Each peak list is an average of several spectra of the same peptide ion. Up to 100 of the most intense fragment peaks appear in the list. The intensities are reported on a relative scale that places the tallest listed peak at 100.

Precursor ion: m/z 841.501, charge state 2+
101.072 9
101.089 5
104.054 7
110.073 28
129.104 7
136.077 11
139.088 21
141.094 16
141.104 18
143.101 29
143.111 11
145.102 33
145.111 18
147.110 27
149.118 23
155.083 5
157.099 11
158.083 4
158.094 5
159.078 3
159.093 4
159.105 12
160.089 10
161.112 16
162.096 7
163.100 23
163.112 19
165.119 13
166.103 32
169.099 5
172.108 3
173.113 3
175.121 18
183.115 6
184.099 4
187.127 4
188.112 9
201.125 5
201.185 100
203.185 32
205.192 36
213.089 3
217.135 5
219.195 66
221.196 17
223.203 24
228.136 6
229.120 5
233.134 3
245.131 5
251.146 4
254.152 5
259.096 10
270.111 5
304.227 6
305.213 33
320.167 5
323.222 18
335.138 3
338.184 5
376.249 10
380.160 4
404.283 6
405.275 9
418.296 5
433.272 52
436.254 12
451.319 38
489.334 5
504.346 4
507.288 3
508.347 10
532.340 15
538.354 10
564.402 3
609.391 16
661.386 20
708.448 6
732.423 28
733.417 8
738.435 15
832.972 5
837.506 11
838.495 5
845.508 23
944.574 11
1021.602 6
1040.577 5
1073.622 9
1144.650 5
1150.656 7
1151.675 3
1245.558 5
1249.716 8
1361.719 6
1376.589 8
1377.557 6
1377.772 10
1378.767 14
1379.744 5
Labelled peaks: 451.319 (y1 +K[iTRAQ8plex]), 538.354 (y2 +S), 609.391 (y3 +A), 738.435 (y4 +E), 837.506 (y5 +V), 1150.656 (y8 +EAL), 433.272 (b1 +[iTRAQ8plex]-Q), 532.340 (b2 +V), 661.386 (b3 +E), 732.423 (b4 +A), 845.508 (b5 +L), 944.574 (b6 +V), 1073.622 (b7 +E), 1144.650 (b8 +A), 405.275 (a1), 504.346 (a2), 101.072 (Q immonium), 305.213 (intact tag), 733.417 (b4 13C), 838.495 (y5 13C), 1151.675 (y8 13C)
Top candidate: [iTRAQ8plex]-QVEALVEASK[iTRAQ8plex] [99%]
Mods: an iTRAQ 8-plex tag on the N-terminus and an iTRAQ 8-plex tag on K10
Molecular formula: C60[13C]14H128N18[15N]2O23
Theoretical neutral mass: 1680.9872 Da
Cleavages seen: 9 of 9
Protein: Methionine--tRNA ligase (metG, P00959)
Order not fixed by the main ion series: none

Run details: Organism of origin: Escherichia coli. Method used for fragmentation: HCD.